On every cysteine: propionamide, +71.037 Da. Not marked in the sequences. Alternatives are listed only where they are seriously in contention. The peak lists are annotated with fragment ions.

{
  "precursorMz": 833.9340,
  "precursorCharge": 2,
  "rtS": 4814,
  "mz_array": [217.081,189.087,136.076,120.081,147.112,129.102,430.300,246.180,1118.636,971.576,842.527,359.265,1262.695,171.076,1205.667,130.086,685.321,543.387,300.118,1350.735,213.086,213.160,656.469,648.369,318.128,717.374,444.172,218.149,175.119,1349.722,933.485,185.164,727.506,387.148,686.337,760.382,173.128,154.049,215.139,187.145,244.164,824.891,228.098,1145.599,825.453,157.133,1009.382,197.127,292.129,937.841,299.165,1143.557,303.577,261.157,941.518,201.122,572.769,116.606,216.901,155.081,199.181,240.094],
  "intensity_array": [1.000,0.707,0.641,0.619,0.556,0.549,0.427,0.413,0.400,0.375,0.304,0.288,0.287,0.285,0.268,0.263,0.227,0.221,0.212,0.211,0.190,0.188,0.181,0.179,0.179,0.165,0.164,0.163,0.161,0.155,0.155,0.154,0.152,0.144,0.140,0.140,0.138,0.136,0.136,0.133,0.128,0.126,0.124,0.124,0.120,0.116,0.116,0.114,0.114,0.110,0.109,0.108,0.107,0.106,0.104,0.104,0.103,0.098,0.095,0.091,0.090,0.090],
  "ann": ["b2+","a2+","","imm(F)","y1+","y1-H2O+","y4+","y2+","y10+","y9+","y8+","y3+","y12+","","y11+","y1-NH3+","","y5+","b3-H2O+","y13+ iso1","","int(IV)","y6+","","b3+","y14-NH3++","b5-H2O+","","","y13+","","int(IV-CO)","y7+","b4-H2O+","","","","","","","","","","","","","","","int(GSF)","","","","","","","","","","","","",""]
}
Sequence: SETSGSFEDALLAIVK
How sure: near certain, 99%
Alternative assignments: none close
Modified residues: none; Precursor error: +4.4 ppm; Explained intensity: 63%; Backbone bonds with an ion: 14 of 15; Protein match: Annexin A4 (ANXA4, P13214); Residues: 226-241; Taxon: Bos taurus; Neutral mass: 1665.853 Da; Residues whose order the peaks leave open: S1-E2

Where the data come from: The material is from Bos taurus. The sample: strain: German Holstein; material: kidney cortex and medulla; medium: total mixed ration, 15% crude protein. The proteins had been digested by trypsin. Which instrument? Q Exactive HF.